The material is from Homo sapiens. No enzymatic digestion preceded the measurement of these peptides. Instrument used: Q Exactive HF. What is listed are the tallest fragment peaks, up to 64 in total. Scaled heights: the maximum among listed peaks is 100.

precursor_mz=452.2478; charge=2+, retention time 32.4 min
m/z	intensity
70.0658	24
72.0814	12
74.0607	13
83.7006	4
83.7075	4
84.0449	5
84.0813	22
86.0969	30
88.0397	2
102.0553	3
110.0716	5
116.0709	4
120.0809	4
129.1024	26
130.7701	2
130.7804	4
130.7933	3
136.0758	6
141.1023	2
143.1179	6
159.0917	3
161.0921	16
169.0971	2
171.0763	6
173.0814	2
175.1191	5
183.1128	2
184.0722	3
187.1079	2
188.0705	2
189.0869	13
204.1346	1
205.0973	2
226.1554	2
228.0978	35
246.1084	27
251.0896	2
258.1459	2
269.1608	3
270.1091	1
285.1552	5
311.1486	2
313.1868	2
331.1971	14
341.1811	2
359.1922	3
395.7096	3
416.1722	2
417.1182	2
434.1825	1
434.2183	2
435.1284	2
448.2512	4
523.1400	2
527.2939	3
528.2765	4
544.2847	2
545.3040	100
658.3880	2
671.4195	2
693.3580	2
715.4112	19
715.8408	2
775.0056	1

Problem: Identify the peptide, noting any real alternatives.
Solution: TSGLPSSVR (secure)

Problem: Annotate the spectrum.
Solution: 70.07 (P immonium) | 72.08 (V immonium) | 74.06 (a1) | 86.10 (L/I immonium) | 161.09 (a2) | 169.10 (SV-H2O internal) | 171.08 (b2-H2O) | 175.12 (y1) | 187.11 (SV internal) | 189.09 (b2) | 228.10 (b3-H2O) | 246.11 (b3) | 258.15 (SGL internal) | 331.20 (a4) | 341.18 (b4-H2O) | 359.19 (b4) | 448.25 (y4) | 527.29 (y5-H2O) | 528.28 (y5-NH3) | 545.30 (y5) | 658.39 (y6) | 715.41 (y7)

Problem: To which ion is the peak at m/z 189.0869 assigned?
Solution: m/z 189.0869 is b2: the first 2 residues (TS), charge 1+.

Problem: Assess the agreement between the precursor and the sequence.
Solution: The calculated m/z comes out at 452.2483, for an error of -1.2 ppm.

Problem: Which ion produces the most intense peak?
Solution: The annotation at m/z 545.3040 is y5, which stands for the last 5 residues (PSSVR), charge 1+.

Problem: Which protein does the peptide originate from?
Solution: Diphosphoinositol polyphosphate phosphohydrolase 2 (NUDT4, Q9NZJ9), residues 172 to 180; the same sequence is also encoded elsewhere (other genes: 1).